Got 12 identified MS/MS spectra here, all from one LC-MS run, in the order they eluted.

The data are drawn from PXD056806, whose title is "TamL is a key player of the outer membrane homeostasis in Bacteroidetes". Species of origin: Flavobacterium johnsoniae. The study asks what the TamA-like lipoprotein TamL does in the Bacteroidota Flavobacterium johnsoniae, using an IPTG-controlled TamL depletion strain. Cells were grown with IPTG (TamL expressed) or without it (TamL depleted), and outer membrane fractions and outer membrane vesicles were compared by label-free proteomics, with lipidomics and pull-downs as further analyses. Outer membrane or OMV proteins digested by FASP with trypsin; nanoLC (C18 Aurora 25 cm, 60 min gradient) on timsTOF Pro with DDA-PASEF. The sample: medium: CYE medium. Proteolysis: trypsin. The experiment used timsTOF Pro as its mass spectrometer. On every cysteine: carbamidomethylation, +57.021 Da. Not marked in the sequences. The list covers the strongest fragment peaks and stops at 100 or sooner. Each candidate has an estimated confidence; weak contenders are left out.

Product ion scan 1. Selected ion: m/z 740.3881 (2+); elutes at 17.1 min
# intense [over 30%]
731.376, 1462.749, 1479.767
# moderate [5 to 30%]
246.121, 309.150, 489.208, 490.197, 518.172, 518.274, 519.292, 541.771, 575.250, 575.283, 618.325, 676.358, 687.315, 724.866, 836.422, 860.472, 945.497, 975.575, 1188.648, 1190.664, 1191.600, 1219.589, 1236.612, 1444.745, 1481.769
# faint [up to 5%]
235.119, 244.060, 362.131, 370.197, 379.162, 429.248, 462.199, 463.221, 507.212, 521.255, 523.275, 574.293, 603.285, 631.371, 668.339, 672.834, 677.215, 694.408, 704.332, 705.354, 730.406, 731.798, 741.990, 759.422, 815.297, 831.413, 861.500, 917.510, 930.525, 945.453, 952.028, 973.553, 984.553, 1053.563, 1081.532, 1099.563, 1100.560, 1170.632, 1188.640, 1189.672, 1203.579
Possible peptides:
* QYSQLTQIHHPK	confident, 99%
PTMs: none | Precursor neutral mass: 1478.762 Da
What each peak is:
  518.274 y4
  631.371 y5 +I
  759.422 y6 +Q
  860.472 y7 +T
  973.553 y8 +L
  1188.648 y10 +SQ
  676.358 y11++ +Y
  379.162 b3 +QYS
  507.212 b4 +Q
  1099.563 b9
  1236.612 b10 +H
  1170.632 y10-H2O
  362.131 b3-NH3
  489.208 b4-H2O
  490.197 b4-NH3
  603.285 b5-NH3
  704.332 b6-NH3
  831.413 b7-H2O
  945.453 b8-NH3
  1081.532 b9-H2O
  541.771 b9-NH3++
  1219.589 b10-NH3
  731.376 prec-H2O++
  1479.767 prec

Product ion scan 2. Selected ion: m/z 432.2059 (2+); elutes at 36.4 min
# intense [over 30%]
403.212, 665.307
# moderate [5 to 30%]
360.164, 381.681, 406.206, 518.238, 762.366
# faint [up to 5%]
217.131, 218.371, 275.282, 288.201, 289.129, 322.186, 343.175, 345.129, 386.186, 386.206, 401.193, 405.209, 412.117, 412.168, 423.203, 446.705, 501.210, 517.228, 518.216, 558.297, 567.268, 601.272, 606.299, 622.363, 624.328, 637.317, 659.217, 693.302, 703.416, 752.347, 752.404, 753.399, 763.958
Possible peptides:
* TPFDPMR	confident, 99%
PTMs: none | Precursor neutral mass: 862.397 Da
What each peak is:
  403.212 y3 +PMR
  518.238 y4 +D
  665.307 y5 +F
  762.366 y6 +P
  381.681 y6++
  289.129 y2-NH3
  386.186 y3-NH3
  501.210 y4-NH3
  423.203 prec-H2O++

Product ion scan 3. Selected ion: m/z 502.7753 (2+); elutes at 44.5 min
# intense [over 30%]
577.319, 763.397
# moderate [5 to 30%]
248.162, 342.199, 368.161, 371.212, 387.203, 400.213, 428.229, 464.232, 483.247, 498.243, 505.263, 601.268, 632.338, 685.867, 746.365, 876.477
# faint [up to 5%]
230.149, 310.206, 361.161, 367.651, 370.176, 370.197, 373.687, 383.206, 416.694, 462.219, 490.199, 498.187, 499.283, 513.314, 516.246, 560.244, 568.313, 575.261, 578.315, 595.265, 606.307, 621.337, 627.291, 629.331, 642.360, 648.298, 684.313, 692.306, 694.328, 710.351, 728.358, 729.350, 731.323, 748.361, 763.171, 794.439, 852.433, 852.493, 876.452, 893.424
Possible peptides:
* GAIWISETK	confident, 99%
PTMs: none | Precursor neutral mass: 1003.536 Da
What each peak is:
  248.162 y2 +TK
  464.232 y4 +SE
  577.319 y5 +I
  763.397 y6 +W
  876.477 y7 +I
  428.229 b4
  230.149 y2-H2O
  746.365 y6-NH3
  373.687 y6-NH3++
  387.203 int WIS
  516.246 int WISE

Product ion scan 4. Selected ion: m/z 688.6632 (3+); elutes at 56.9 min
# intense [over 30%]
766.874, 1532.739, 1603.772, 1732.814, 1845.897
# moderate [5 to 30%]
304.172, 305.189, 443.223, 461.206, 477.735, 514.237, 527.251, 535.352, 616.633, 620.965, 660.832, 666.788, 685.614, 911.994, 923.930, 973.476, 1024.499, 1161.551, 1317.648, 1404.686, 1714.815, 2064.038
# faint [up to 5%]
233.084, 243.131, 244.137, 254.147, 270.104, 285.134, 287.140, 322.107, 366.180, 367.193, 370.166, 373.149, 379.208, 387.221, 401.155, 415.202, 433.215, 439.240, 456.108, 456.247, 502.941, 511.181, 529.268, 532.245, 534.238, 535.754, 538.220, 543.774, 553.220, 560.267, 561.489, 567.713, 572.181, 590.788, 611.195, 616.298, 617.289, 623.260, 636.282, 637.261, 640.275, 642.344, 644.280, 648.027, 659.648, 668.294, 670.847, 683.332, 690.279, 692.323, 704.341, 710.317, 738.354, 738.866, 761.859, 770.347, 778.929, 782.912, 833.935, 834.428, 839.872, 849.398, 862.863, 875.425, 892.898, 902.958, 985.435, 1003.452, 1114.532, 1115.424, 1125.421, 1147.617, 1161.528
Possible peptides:
* SMIEAGASGVHFEDQLSSAK	confident, 99%
PTMs: none | Precursor neutral mass: 2062.968 Da
What each peak is:
  1024.499 y9
  1161.551 y10 +H
  1317.648 y12 +GV
  1404.686 y13 +S
  738.354 y14++ +A
  1532.739 y15 +G
  766.874 y15++
  1603.772 y16 +A
  1732.814 y17 +E
  1845.897 y18 +I
  659.648 y19+++ +M
  461.206 b4
  532.245 b5 +A
  923.930 b18++
  366.180 y7-NH3++
  1714.815 y17-H2O
  514.237 b5-H2O
  304.172 a3
  433.215 a4
  285.134 int HF

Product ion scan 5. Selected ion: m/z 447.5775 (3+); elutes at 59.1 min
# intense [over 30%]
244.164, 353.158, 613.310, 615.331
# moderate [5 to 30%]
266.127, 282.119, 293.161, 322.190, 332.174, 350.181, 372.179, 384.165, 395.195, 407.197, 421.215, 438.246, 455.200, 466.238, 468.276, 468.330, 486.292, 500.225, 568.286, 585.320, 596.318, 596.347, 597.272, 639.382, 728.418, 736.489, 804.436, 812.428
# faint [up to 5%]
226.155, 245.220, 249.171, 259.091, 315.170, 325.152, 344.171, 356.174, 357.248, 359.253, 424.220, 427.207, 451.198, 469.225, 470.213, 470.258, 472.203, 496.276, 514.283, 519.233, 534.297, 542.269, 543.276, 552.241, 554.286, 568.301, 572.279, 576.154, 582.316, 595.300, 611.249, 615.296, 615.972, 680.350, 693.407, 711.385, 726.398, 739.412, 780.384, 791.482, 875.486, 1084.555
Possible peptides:
* SGHALFIEELPK	confident, 99%
PTMs: none | Precursor neutral mass: 1339.711 Da
What each peak is:
  244.164 y2 +PK
  357.248 y3 +L
  486.292 y4 +E
  615.331 y5 +E
  728.418 y6 +I
  875.486 y7 +F
  438.246 y7++
  282.119 b3 +SGH
  353.158 b4 +A
  466.238 b5 +L
  613.310 b6 +F
  726.398 b7 +I
  226.155 y2-H2O
  468.276 y4-H2O
  711.385 y6-NH3
  595.300 b6-H2O
  259.091 int EE
  266.127 int GHA
  322.190 int HAL
  372.179 int IEE
  469.225 int EELP

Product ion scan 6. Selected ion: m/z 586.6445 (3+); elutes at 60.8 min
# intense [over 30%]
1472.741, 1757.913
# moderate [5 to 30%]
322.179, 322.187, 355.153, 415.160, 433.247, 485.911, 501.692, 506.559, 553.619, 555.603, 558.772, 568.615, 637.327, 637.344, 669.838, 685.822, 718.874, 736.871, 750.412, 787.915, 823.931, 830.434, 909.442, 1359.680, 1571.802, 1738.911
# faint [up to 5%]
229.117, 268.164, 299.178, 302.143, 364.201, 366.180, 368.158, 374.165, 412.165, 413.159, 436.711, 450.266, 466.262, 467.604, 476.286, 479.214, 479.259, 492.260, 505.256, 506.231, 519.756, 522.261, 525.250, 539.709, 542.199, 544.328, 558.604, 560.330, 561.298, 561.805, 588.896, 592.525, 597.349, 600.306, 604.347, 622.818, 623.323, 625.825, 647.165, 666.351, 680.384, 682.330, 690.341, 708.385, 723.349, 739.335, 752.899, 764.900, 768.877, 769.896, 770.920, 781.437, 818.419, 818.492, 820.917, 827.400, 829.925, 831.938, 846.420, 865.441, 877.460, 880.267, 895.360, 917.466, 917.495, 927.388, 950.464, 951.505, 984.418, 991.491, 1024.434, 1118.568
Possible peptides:
* VSVLDKNHDLLSDFR	confident, 99%
PTMs: none | Precursor neutral mass: 1756.912 Da
What each peak is:
  322.187 y2 +FR
  637.327 y5 +LSD
  750.412 y6 +L
  865.441 y7 +D
  558.772 y9++ +NH
  622.818 y10++ +K
  1359.680 y11 +D
  1472.741 y12 +L
  736.871 y12++
  1571.802 y13 +V
  829.925 y14++ +S
  553.619 y14+++
  561.298 b10++
  718.874 b13++ +LSD
  506.231 y4-H2O
  820.917 y14-H2O++
  268.164 b3-H2O
  991.491 b9-NH3
  1757.913 prec
  479.259 int HDLL
  623.323 y10++ 13C

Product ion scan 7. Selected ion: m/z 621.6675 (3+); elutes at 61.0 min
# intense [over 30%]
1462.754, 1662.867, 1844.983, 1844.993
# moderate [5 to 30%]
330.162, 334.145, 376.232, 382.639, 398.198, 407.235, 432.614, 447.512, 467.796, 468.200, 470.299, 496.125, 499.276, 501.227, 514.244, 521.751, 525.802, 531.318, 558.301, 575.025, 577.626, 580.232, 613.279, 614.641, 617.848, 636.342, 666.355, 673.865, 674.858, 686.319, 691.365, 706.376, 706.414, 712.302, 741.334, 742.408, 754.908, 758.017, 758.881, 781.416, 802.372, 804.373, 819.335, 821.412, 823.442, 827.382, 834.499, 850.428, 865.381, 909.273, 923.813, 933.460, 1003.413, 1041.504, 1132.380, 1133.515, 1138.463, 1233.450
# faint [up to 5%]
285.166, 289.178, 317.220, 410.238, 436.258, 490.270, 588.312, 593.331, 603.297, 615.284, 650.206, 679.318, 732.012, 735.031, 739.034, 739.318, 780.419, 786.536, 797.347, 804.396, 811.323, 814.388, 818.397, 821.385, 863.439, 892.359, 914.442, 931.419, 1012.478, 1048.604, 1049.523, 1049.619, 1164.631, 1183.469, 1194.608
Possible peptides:
* SLTVNDANDVKIEFVAK	confident, 99%
PTMs: none | Precursor neutral mass: 1861.981 Da
What each peak is:
  317.220 y3 +VAK
  593.331 y5 +EF
  706.414 y6 +I
  834.499 y7 +K
  1048.604 y9 +DV
  674.858 y12++ +DAN
  1462.754 y13 +N
  781.416 y14++ +V
  1662.867 y15 +T
  613.279 b6-NH3
  850.428 b16-NH3++
  470.299 int VKIE

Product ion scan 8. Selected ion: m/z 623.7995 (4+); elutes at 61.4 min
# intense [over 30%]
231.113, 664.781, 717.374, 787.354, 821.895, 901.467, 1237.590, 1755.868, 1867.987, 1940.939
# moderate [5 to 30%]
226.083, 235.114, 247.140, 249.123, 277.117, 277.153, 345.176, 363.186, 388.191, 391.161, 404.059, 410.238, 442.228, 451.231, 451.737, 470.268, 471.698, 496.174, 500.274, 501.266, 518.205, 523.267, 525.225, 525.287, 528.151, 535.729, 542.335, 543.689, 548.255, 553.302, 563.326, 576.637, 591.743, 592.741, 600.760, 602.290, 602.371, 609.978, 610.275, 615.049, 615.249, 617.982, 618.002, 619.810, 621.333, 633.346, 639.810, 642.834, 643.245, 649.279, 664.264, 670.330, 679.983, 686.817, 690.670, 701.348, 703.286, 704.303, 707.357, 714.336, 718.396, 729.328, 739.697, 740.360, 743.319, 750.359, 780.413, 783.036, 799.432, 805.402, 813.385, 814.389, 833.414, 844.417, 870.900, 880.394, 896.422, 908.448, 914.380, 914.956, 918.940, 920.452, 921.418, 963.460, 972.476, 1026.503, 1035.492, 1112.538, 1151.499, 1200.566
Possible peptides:
* QFFENALNDEHFVPSPEKSEK	confident, 98%
PTMs: none | Precursor neutral mass: 2491.169 Da
What each peak is:
  363.186 y3 +SEK
  717.374 y6 +PEK
  901.467 y8 +PS
  451.231 y8++
  642.834 y11++ +HFV
  707.357 y12++ +E
  821.895 y14++ +ND
  548.255 y14+++
  1755.868 y15 +L
  1940.939 y17 +NA
  1035.492 y18++ +E
  690.670 y18+++
  739.697 y19+++ +F
  345.176 y3-H2O
  442.228 y8-H2O++
  813.385 y14-NH3++
  1026.503 y18-H2O++
  664.781 b11-NH3++
  787.354 b13-H2O++
  391.161 int FEN

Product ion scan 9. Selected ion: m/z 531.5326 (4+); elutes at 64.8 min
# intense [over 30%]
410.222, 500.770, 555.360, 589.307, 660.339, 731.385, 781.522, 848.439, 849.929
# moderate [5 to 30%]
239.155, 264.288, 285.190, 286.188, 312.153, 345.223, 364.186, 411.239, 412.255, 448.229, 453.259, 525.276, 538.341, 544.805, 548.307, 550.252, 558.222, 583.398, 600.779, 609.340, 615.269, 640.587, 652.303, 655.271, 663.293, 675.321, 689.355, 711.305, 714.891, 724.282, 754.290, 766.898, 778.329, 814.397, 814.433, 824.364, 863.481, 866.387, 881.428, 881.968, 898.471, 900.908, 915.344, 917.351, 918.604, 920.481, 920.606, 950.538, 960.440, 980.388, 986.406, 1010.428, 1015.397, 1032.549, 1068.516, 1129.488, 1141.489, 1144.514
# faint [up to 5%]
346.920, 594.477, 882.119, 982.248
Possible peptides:
* NITVYSTCEHHLLPIIGR	fairly confident, 90%
PTMs: only the fixed ones | Precursor neutral mass: 2122.101 Da
What each peak is:
  345.223 y3 +IGR
  555.360 y5 +PI
  781.522 y7 +LL
  918.604 y8 +H
  766.898 y13++
  848.439 y14++ +Y
  538.341 y5-NH3
  312.153 b3-NH3
  660.339 b6-H2O
  663.293 b11-NH3++
  881.428 b15-NH3++
  364.186 int TVY

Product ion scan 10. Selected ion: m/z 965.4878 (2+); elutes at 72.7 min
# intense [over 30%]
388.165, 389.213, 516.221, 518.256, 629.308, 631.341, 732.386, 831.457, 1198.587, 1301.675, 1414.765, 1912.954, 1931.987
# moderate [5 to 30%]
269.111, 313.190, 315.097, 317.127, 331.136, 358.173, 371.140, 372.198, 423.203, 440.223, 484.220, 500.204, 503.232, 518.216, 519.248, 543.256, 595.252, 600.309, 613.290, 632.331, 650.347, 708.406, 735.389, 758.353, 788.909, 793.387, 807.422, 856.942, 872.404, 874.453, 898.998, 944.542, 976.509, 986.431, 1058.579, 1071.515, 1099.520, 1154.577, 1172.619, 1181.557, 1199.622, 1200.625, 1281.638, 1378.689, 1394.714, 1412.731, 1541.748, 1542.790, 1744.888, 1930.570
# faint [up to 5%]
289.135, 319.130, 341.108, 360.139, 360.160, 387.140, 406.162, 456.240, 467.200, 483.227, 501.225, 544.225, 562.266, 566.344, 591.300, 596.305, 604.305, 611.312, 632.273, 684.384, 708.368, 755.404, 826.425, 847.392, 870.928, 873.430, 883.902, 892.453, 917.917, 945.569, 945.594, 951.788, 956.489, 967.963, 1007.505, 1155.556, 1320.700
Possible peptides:
* NAMAQIENNLVTIENQK	confident, 99%
PTMs: none | Precursor neutral mass: 1928.961 Da
What each peak is:
  389.213 y3 +NQK
  518.256 y4 +E
  631.341 y5 +I
  732.386 y6 +T
  831.457 y7 +V
  944.542 y8 +L
  1058.579 y9 +N
  1172.619 y10 +N
  1301.675 y11 +E
  1414.765 y12 +I
  1542.790 y13 +Q
  807.422 y14++ +A
  1744.888 y15 +M
  317.127 b3 +NAM
  388.165 b4 +A
  516.221 b5 +Q
  629.308 b6 +I
  758.353 b7 +E
  872.404 b8 +N
  986.431 b9 +N
  1099.520 b10 +L
  1198.587 b11 +V
  1412.731 b13 +TI
  1541.748 b14 +E
  501.225 y4-NH3
  371.140 b4-NH3
  1181.557 b11-NH3
  1281.638 b12-H2O
  1394.714 b13-H2O
  289.135 a3
  956.489 prec-H2O++

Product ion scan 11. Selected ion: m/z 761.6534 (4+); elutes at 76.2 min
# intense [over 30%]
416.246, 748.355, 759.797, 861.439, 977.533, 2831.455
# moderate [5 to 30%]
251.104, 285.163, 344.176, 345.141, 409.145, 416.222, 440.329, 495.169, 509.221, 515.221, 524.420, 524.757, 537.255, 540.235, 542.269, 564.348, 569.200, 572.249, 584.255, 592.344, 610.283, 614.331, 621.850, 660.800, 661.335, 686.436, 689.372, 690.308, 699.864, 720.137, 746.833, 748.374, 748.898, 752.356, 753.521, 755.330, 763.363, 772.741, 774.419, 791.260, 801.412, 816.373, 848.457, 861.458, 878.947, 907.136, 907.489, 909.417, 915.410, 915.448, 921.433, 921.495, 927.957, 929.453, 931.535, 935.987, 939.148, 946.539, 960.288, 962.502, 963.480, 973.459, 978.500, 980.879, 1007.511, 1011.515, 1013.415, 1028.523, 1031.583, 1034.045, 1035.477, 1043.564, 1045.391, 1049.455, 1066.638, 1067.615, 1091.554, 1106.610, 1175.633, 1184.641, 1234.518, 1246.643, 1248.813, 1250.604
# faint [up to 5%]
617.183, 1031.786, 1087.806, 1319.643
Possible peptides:
* IVIILDHAETPLHNLCLETLSMNPTAK	fairly confident, 90%
PTMs: only the fixed ones | Precursor neutral mass: 3042.584 Da
What each peak is:
  416.246 y4
  661.335 y6 +MN
  748.374 y7 +S
  861.458 y8 +L
  962.502 y9 +T
  1091.554 y10 +E
  2831.455 y25
  1011.515 y18-H2O++

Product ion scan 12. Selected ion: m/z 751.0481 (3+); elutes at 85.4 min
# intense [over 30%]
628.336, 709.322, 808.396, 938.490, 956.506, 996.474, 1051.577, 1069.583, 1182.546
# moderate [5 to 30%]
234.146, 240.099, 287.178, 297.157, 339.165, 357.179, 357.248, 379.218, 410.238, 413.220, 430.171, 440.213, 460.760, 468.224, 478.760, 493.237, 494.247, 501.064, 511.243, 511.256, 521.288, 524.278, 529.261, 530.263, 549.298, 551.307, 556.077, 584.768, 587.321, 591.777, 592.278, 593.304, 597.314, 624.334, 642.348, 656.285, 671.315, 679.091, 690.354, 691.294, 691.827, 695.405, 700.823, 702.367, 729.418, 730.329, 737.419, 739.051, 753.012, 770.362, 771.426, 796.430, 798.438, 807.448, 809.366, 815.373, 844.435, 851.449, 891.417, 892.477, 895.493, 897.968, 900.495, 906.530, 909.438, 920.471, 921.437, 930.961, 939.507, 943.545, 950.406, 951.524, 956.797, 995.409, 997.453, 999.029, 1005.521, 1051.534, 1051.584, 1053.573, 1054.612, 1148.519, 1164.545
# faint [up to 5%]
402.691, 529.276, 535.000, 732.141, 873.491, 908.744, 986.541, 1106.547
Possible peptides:
* EQVTALLNSIWSTVCSDISK	confident, 99%
PTMs: only the fixed ones | Precursor neutral mass: 2250.122 Da
What each peak is:
  234.146 y2 +SK
  549.298 y5 +SDI
  709.322 y6 +C
  808.396 y7 +V
  909.438 y8 +T
  996.474 y9 +S
  1182.546 y10 +W
  591.777 y10++
  691.827 y12++ +SI
  357.179 b3 +EQV
  529.261 b5 +TA
  642.348 b6 +L
  956.506 b9 +LNS
  1069.583 b10 +I
  891.417 y8-H2O
  1164.545 y10-H2O
  240.099 b2-H2O
  339.165 b3-H2O
  440.213 b4-H2O
  511.256 b5-H2O
  624.334 b6-H2O
  737.419 b7-H2O
  851.449 b8-H2O
  938.490 b9-H2O
  1051.577 b10-H2O